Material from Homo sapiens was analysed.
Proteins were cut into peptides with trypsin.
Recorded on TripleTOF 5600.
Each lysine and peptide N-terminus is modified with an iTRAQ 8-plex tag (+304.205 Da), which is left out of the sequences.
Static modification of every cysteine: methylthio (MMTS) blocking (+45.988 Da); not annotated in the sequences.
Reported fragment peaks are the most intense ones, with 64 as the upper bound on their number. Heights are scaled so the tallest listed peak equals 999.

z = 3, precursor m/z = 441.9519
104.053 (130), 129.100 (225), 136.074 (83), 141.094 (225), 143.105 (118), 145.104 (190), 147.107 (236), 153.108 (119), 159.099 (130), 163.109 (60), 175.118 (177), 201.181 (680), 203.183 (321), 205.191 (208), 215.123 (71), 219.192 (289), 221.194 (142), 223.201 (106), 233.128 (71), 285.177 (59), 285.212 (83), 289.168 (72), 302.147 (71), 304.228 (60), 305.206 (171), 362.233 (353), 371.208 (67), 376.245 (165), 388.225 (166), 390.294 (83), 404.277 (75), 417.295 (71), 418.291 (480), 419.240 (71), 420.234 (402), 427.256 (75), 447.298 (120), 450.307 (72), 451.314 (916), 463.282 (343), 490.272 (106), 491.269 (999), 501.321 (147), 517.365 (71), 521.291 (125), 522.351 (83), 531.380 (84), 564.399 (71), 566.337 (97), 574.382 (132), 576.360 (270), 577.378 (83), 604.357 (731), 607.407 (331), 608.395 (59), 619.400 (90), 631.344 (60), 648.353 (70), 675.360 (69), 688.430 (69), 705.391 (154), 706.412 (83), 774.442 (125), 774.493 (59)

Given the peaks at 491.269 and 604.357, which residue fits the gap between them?
The residue matching the gap of 113.088 is leucine or isoleucine (L/I), residue mass 113.084.

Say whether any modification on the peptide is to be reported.
No, there is none to report.

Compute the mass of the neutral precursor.
Neutral mass = 3 × (m/z − 1.00728) = 1322.834 Da.

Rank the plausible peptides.
1. GEIIGVK, 85%

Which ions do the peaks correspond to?
451.314 y(1), 607.407 y(3), 417.295 y(5)^2+, 362.233 b(1), 491.269 b(2), 604.357 b(3), 463.282 a(2), 576.360 a(3)

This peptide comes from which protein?
Inorganic pyrophosphatase (PPA1, Q15181), residues 133 to 139.

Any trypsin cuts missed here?
There are none.